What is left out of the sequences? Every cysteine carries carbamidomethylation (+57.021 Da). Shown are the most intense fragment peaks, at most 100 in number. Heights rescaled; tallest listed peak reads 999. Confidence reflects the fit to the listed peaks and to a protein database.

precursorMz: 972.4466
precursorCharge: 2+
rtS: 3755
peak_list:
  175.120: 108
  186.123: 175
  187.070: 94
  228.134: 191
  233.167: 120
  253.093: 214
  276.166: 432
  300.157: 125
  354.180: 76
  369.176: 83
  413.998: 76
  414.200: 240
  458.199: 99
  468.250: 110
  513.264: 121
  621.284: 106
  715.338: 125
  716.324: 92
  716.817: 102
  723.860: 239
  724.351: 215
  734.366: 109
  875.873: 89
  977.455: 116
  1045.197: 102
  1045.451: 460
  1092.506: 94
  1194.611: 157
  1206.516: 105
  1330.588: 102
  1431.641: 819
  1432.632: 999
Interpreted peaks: 175.120 [y(1)], 187.070 [b(2)], 276.166 [y(2)], 300.157 [b(3)], 414.200 [b(4)], 513.264 [b(5)], 621.284 [y(5)], 716.324 [y(13)++], 734.366 [y(6)], 1206.516 [y(11)], 1431.641 [y(13)]
Call: ADLNVPQDDAGNITEDTR (confidence 0.99)
Formula: C78H126N24O34; Calculated monoisotopic mass: 1942.8868 Da; Explained intensity: 37%; Bonds covered: 9 of 17; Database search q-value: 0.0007; Precursor neutral mass: 1942.879 Da; Residues the ladder does not order: A1-D2, P6-Q7, D8-N12, T14-D16

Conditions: The sample originates from Cupriavidus metallidurans CH34. Recorded for this sample: medium: Tris-buffered mineral salt medium with sodium gluconate. The peptides result from digestion with trypsin. Note that the data were acquired on Orbitrap Exploris 480 with HCD fragmentation.